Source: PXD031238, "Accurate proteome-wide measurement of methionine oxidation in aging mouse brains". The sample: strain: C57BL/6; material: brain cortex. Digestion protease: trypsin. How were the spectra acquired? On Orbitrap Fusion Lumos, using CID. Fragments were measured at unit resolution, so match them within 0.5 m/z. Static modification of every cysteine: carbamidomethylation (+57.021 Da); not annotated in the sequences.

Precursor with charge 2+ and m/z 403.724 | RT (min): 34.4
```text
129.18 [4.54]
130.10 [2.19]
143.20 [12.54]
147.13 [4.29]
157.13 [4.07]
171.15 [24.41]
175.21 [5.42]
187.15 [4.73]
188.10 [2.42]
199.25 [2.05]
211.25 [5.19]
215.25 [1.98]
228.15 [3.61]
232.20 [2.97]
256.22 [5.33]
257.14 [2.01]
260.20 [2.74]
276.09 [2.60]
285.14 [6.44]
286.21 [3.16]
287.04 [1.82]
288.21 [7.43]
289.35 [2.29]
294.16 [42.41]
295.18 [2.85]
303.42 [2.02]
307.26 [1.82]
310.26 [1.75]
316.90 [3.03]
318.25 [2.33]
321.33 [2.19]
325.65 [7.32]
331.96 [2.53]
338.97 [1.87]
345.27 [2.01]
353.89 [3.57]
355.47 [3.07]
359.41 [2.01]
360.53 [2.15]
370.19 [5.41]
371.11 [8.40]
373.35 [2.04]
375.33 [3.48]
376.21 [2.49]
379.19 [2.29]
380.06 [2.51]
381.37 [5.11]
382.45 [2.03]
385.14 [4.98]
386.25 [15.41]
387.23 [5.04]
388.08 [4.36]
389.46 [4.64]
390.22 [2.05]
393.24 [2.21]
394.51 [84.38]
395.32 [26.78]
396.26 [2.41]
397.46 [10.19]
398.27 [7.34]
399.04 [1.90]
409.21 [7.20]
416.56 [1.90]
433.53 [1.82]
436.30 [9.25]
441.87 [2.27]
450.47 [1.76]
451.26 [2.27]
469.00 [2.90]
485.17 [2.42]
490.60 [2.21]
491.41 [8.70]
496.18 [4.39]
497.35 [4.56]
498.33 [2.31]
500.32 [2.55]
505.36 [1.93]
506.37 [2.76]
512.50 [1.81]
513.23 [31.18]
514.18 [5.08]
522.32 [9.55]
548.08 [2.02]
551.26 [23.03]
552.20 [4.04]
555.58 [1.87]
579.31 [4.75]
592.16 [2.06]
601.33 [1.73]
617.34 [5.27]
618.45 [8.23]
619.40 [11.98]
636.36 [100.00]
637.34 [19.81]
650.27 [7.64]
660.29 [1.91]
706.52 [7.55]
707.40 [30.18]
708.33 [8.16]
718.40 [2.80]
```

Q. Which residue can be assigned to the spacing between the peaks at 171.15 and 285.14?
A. The match is asparagine (N): gap 113.99, residue mass 114.04.

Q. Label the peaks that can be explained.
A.
147.13  y1
294.16  y2
409.21  y3
522.32  y4
636.36  y5
707.40  y6
171.15  b2
285.14  b3
513.23  b5
619.40  y5-NH3
143.20  a2
394.51  p-H2O 2+
514.18  b5 M+1
637.34  y5 M+1
708.33  y6 M+1

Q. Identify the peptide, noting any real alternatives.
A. {"VANLDFK": "high"}

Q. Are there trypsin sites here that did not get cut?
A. No missed sites.

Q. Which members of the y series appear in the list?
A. y1, y2, y3, y4, y5 and y6.

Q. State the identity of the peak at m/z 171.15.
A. m/z 171.15 corresponds to b2, i.e. the first 2 residues (VA), charge 1+.